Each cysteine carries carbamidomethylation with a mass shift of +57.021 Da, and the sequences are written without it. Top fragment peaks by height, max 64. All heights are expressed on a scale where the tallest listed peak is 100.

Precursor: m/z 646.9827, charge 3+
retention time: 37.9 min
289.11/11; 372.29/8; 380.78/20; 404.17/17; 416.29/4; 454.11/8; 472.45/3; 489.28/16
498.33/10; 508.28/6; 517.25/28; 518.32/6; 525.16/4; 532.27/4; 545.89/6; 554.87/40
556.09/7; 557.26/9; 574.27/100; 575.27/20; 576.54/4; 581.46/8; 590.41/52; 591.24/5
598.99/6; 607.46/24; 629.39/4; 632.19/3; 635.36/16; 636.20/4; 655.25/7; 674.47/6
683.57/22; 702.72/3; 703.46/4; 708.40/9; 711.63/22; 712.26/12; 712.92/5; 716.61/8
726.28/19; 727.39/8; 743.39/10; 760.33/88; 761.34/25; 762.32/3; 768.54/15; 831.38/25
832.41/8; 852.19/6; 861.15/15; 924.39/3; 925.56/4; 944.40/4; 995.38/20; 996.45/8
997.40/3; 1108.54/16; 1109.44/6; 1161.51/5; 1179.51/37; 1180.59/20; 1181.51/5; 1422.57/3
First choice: FADSSFAPTALAWGLDNR, probability 99%
Modified residues: none
Calculated mass: 1937.9272 Da
Precursor error: -0.5 ppm
Matched intensity: 84%
Species: Mycobacterium tuberculosis
Precursor neutral mass: 1937.926 Da
Fragment annotation: 289.11 (y2) | 404.17 (y3) | 517.25 (y4) | 574.27 (y5) | 760.33 (y6) | 380.78 (y6 2+) | 831.38 (y7) | 416.29 (y7 2+) | 944.40 (y8) | 607.46 (y11 2+) | 716.61 (y13 2+) | 861.15 (y16 2+) | 655.25 (b6) | 726.28 (b7) | 924.39 (b9) | 995.38 (b10) | 498.33 (b10 2+) | 1108.54 (b11) | 554.87 (b11 2+) | 1179.51 (b12) | 590.41 (b12 2+) | 683.57 (b13 2+) | 1422.57 (b14) | 711.63 (b14 2+) | 768.54 (b15 2+) | 557.26 (y5-NH3) | 743.39 (y6-NH3) | 489.28 (b10-H2O 2+) | 545.89 (b11-H2O 2+) | 1161.51 (b12-H2O) | 674.47 (b13-H2O 2+) | 518.32 (y4 13C) | 575.27 (y5 13C) | 727.39 (b7 13C) | 761.34 (y6 13C) | 832.41 (y7 13C) | 996.45 (b10 13C) | 1109.44 (b11 13C) | 1180.59 (b12 13C)

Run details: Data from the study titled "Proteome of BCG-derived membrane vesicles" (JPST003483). Sample species: Mycobacterium tuberculosis variant bovis BCG. Conditions of this sample: strain: BCG; material: membrane vesicles; extract: SDS-PAGE in-gel tryptic digest. The peptides result from digestion with trypsin. The peptides were measured on LTQ Orbitrap Velos Pro. Expect fragment mass errors of up to 0.5 m/z.